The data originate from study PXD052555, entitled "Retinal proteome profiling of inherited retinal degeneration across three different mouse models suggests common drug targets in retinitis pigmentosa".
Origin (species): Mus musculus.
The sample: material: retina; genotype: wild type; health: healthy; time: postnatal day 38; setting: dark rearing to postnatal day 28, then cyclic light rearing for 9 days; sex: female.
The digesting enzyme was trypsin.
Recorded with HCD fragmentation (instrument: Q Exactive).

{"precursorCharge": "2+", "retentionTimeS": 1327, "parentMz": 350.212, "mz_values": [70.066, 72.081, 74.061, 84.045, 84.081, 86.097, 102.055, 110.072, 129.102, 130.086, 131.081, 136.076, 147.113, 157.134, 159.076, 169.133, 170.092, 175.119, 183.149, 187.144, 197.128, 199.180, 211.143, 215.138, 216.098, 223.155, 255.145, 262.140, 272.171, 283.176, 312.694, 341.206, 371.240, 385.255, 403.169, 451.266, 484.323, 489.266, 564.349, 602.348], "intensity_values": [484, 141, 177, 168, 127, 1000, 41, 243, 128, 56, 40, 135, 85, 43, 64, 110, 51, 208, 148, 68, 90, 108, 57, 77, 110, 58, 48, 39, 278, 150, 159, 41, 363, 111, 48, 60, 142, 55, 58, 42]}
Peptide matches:
- TGGVPIR (60%)
- GGTIVPR (10%)
- TGGVIPR (5%)
Matched peaks, taking the likeliest candidate:
P immonium: 70.066
V immonium: 72.081
a1: 74.061
L/I immonium: 86.097
a2: 131.081
b2: 159.076
internal VP-CO: 169.133
y1: 175.119
internal PI-CO: 183.149
internal VP: 197.128
internal PI: 211.143
b3: 216.098
prec-H2O²⁺: 341.206
y3: 385.255
y4: 484.323